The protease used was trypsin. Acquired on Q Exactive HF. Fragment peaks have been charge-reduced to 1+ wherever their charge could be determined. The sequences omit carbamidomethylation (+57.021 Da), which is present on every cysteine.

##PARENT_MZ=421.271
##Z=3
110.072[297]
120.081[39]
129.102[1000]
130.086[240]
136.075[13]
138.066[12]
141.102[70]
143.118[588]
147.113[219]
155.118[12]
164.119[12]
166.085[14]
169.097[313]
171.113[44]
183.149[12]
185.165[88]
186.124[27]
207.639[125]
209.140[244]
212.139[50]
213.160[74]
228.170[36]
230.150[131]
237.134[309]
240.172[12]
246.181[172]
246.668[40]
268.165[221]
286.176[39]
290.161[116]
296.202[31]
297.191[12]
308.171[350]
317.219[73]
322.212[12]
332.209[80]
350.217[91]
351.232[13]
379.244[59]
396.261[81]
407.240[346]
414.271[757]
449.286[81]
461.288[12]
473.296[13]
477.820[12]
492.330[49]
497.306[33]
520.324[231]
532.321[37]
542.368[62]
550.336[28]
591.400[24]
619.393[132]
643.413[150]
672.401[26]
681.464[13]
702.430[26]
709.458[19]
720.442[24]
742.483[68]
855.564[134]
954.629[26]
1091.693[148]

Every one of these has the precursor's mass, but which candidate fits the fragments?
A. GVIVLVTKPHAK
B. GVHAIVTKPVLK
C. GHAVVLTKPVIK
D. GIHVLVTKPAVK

D; GIHVLVTKPAVK. Matched b and y ions by option: 1 for A, 1 for B, 1 for C and 20 for D.

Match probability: 0.99
Peak labels: [(129.102, "y1-H2O"), (414.271, "y4"), (143.118, "a2"), (308.171, "b3"), (407.240, "b4"), (169.097, "internal-PA"), (237.134, "internal-HV"), (110.072, "immonium H"), (209.140, "internal-HV-CO"), (130.086, "y1-NH3"), (520.324, "b5"), (268.165, "internal-PAV"), (147.113, "y1"), (246.181, "y2"), (643.413, "y6"), (1091.693, "y10"), (855.564, "y8"), (619.393, "b6"), (230.150, "internal-TK"), (207.639, "y4++"), (290.161, "b3-H2O"), (350.217, "internal-IHV"), (185.165, "internal-VL-CO"), (396.261, "y4-H2O"), (449.286, "internal-HVLV"), (213.160, "internal-VL"), (317.219, "y3"), (141.102, "internal-PA-CO"), (742.483, "y7"), (542.368, "y5"), (379.244, "a4"), (212.139, "internal-TK-H2O"), (492.330, "a5"), (171.113, "b2"), (228.170, "y2-H2O"), (954.629, "y9"), (702.430, "b7-H2O"), (720.442, "b7"), (591.400, "a6"), (473.296, "b9++"), (297.191, "internal-KPA"), (477.820, "y9++"), (322.212, "y6++")]